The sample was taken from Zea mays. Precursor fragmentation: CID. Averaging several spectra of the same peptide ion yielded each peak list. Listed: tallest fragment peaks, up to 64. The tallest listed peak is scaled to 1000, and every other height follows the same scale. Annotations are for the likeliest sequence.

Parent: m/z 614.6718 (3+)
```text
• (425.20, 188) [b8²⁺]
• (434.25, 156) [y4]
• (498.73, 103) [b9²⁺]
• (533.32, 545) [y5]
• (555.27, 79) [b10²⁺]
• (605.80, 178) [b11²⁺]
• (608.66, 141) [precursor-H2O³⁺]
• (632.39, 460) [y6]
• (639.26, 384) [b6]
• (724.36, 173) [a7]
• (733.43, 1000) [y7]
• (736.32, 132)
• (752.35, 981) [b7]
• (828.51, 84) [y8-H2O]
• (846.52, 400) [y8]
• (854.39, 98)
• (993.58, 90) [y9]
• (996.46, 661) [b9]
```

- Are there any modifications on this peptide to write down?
  No, there is none to report.

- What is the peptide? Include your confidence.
  GEISHDIPFLTVVSSLK, near certain, 99%

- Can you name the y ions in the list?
  y4, y5, y6, y7, y8 and y9.